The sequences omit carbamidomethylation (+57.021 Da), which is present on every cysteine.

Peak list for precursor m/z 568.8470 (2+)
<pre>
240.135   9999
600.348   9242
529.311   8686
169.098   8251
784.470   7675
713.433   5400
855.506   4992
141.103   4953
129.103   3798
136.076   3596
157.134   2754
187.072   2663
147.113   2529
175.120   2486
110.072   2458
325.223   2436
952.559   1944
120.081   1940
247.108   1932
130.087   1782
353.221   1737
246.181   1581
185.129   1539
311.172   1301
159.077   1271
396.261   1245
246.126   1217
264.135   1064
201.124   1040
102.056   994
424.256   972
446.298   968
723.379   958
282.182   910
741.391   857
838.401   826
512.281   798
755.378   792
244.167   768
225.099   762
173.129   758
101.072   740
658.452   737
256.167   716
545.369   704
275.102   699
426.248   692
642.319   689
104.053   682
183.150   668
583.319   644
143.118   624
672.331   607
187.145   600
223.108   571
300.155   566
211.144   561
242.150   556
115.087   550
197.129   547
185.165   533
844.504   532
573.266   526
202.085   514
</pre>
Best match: LAPAAIAPSLGR
Confidence: fairly confident, 90%
Theoretical neutral mass: 1135.6713 Da | Precursor error: +7.1 ppm | Matched intensity: 52% | Bonds covered: 7 of 11 | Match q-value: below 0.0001 | Order not shown by the fragments: L1-A2, P8-G11
What each peak is:
- 157.134: a2
- 175.120: y1
- 185.129: b2
- 240.135: int(APA)
- 256.167: int(AAI)
- 282.182: b3
- 311.172: int(APAA)
- 325.223: a4
- 353.221: b4
- 396.261: a5
- 424.256: b5
- 512.281: y5-NH3
- 529.311: y5
- 583.319: y6-NH3
- 600.348: y6
- 713.433: y7
- 784.470: y8
- 855.506: y9
- 952.559: y10

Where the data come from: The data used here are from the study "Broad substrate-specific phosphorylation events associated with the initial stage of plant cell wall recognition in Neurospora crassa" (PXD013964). In terms of species, the sample is from Neurospora crassa. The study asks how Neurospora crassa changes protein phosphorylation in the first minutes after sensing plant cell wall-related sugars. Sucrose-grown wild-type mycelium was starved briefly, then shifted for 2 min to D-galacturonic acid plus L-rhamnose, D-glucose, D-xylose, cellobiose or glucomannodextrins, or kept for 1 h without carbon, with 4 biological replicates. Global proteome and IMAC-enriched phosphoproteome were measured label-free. Sample details: strain: FGSC 2489; genotype: wild type; medium: Vogel's salts, pre-grown on 2% sucrose; treatment: cellobiose; dose: 0.5%; time: 2 minute. Proteolysis: trypsin. These spectra were measured on Q Exactive.